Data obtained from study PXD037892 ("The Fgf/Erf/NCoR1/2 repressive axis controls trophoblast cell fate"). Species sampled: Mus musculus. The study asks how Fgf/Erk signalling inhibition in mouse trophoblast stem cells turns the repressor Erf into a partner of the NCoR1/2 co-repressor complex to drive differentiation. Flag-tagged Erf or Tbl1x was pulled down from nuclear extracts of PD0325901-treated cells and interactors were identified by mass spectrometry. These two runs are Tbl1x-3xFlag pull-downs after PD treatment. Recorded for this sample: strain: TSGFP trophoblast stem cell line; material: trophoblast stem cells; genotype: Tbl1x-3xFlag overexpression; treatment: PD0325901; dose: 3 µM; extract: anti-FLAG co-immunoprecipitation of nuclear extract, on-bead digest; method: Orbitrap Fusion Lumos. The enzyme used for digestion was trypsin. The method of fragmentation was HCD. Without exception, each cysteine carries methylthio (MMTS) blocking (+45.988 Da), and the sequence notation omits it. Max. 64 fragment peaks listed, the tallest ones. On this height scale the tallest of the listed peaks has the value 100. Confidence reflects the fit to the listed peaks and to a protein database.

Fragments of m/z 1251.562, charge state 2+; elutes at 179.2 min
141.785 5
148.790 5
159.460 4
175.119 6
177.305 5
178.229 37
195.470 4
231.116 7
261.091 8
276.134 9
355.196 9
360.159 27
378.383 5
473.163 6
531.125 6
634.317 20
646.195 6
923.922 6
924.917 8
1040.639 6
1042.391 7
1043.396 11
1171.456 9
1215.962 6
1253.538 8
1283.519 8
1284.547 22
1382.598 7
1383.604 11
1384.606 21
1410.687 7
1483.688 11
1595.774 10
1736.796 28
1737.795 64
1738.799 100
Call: VMEMFQPSAVVLQCGSDSLSGDR
Reliability: high
Modified residues: only the fixed ones; Chemical formula: C103H168N28O36S4; Intensity explained: 25%; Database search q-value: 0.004; Protein: Histone deacetylase 1 (Hdac1, O09106); Location: 248-270; Organism: Mus musculus; Neutral mass: 2501.109 Da; Order not fixed by the main ion series: V1-M2, M4-Q6, P7-V10, V11-Q13, C14-D17, S18-D22
Labelled peaks:
141.785 5 ?
148.790 5 ?
159.460 4 ?
175.119 6 y(1)
177.305 5 ?
178.229 37 ?
195.470 4 ?
231.116 7 b(2)
261.091 8 ?
276.134 9 ?
355.196 9 int. PSAV
360.159 27 b(3)
378.383 5 ?
473.163 6 ?
531.125 6 ?
634.317 20 y(6)
646.195 6 ?
923.922 6 y(18)-H2O²⁺
924.917 8 ?
1040.639 6 ?
1042.391 7 y(10)
1043.396 11 ?
1171.456 9 ?
1215.962 6 ?
1253.538 8 ?
1283.519 8 ?
1284.547 22 ?
1382.598 7 y(13)
1383.604 11 y(13) iso1
1384.606 21 ?
1410.687 7 ?
1483.688 11 ?
1595.774 10 ?
1736.796 28 y(17)
1737.795 64 ?
1738.799 100 ?